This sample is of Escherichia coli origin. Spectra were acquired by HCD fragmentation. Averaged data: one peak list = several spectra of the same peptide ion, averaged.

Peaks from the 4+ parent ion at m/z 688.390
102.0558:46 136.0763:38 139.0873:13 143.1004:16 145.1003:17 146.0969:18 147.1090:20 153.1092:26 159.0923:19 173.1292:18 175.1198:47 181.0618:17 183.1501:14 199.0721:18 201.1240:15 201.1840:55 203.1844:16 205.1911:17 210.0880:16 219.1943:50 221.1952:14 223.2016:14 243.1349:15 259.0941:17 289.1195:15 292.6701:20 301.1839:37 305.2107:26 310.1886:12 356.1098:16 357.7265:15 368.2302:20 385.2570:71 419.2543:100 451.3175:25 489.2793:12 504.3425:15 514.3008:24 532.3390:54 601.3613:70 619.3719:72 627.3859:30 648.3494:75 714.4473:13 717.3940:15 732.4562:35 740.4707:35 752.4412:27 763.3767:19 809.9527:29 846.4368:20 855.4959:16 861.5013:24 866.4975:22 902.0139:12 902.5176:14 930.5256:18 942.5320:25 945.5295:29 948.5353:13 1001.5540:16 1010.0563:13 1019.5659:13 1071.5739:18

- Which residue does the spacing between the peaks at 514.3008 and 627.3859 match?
  Observed difference: 113.0851. Matching residue: leucine or isoleucine (L/I). Residue mass: 113.0841.

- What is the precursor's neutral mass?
  The neutral mass is 2749.531 Da, from (m/z − 1.00728) × 4.

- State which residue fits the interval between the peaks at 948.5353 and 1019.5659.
  A gap of 71.0306 fits alanine (A), residue mass 71.0371.

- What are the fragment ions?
  102.0558 E immonium | 173.1292 LS-CO internal | 175.1198 y1 | 201.1240 LS internal | 243.1349 LE internal | 305.2107 cleaved tag | 368.2302 y3-NH3 | 385.2570 y3 | 419.2543 b1 | 504.3425 a2 | 514.3008 y4 | 532.3390 b2 | 601.3613 b3-H2O | 619.3719 b3 | 627.3859 y5 | 714.4473 b4-H2O | 732.4562 b4 | 740.4707 y6 | 752.4412 y10++ | 809.9527 y11++ | 855.4959 y7 | 861.5013 b5 | 866.4975 y12++ | 902.0139 y13++ | 902.5176 y13++ 13C | 930.5256 b6-H2O | 942.5320 y8 | 945.5295 y14++ | 948.5353 b6 | 1001.5540 b7-H2O | 1010.0563 y15++ | 1019.5659 b7 | 1071.5739 y9

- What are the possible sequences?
  #1 (itraq8)-NLSLESAIDK(itraq8)ESDLLEPLR | confident, 99%